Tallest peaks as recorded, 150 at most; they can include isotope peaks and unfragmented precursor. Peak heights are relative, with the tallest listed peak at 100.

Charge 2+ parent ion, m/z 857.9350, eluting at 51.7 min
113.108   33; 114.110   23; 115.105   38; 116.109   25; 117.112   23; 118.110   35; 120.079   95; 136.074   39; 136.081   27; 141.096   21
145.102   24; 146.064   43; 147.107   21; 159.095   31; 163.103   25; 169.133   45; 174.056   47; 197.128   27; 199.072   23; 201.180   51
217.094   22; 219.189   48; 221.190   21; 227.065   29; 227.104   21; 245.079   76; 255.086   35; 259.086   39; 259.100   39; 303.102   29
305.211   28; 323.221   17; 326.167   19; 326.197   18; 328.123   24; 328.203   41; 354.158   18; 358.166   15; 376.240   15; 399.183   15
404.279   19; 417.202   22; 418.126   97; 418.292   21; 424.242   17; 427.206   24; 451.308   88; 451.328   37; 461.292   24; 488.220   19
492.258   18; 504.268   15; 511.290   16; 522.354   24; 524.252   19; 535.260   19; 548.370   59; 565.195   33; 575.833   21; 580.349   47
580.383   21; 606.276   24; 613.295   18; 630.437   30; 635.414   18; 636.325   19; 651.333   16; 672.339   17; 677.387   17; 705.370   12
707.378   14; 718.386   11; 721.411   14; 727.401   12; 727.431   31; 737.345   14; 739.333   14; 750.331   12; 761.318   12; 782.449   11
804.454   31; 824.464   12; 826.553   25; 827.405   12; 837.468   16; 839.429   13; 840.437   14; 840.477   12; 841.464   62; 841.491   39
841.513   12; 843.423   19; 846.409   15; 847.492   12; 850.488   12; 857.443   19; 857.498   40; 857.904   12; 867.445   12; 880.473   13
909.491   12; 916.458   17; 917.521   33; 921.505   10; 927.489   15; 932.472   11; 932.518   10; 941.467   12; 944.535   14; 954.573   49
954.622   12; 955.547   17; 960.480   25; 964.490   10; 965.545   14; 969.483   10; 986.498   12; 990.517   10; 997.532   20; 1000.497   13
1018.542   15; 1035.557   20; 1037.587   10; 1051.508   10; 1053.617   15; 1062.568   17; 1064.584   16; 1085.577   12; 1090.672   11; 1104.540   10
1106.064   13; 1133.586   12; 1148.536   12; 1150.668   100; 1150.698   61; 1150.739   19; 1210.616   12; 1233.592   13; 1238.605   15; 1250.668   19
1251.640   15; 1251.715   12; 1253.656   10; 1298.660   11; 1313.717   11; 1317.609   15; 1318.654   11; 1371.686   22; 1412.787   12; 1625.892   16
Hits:
1) [Acetyl]-MEDFPVINFEK[iTRAQ8plex]	0.99
Elemental formula: C72[13C]7H119N16[15N]O23S
Monoisotopic mass: 1713.8591 Da
Precursor mass error: -2.1 ppm
Intensity explained: 25%
Neutral mass: 1713.855 Da
Order taken from the database: none
Annotation: y1 (451.308), y2 (580.349), y3 (727.431), y4 (841.464), y5 (954.573), y6 (1053.617), y7 (1150.668), y7^2+ (575.833), y9 (1412.787), b1 (174.056), b2 (303.102), b3 (418.126), b4 (565.195), b6 (761.318), a1 (146.064), tag ion (305.211), reporter ion (113.108), reporter ion (114.110), reporter ion (115.105), reporter ion (116.109), reporter ion (117.112), reporter ion (118.110)

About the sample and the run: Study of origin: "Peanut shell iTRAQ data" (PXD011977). The material is from Arachis hypogaea. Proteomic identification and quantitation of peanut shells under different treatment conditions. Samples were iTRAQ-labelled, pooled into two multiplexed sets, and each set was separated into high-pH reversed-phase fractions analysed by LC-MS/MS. Recorded for this sample: run type: fraction series; material: shell; extract: high-pH reversed-phase peptide fraction; itraq channels: mixed treatment conditions. Digestion protease: trypsin. Recorded on TripleTOF 5600.